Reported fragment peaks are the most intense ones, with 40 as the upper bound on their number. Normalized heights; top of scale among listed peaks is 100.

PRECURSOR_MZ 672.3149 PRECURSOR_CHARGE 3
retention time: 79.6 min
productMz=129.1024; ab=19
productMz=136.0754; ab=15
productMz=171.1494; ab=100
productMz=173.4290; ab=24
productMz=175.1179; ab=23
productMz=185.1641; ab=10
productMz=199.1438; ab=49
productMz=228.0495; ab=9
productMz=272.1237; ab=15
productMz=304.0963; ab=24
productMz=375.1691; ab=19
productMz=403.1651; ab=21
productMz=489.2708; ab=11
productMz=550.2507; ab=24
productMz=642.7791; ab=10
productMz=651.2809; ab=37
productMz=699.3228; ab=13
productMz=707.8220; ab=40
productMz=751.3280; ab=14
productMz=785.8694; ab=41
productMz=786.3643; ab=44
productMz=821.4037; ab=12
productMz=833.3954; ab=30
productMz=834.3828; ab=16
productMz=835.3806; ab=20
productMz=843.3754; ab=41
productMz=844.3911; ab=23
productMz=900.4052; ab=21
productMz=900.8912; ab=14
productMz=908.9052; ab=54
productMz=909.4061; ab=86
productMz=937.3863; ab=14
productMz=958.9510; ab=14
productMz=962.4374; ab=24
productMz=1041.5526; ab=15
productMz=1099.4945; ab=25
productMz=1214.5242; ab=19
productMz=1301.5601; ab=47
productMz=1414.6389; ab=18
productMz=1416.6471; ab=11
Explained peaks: {"a2": 171.1494, "y15^2+ isotope": 909.4061, "y15^2+": 908.9052, "b2": 199.1438, "y10": 1301.5601, "y13^2+ isotope": 786.3643, "y13^2+": 785.8694, "y14^2+": 843.3754, "y11^2+": 707.8220, "y10^2+": 651.2809, "y6": 833.3954, "y8": 1099.4945, "y8^2+": 550.2507, "y7": 962.4374, "internal MDG": 304.0963, "y1": 175.1179, "internal VMDG": 403.1651, "y9": 1214.5242, "y11": 1414.6389, "y14-18^2+": 834.3828, "internal DGV": 272.1237}
Leading candidate: VVMDGVISDHEC[+57.0215]QELQR 0.99
Formula: C82H135N25O30S2 | Calculated monoisotopic mass: 2013.9248 Da | Bonds covered: 10 of 16 | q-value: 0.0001 | Protein: Prolyl 3-hydroxylase 1 (P3H1, Q32P28) | Neutral mass: 2013.923 Da | Order not fixed by the main ion series: G5-V6, C12-Q16

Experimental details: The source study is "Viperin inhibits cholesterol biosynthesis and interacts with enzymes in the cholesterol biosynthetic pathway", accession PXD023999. Organism(s): Homo sapiens. The sample: strain: HEK293T; material: cells; genotype: 3x-FLAG empty vector; treatment: anti-FLAG pull-down; extract: anti-FLAG immunoprecipitation. Protease: trypsin. Which instrument and fragmentation? Orbitrap Fusion and HCD.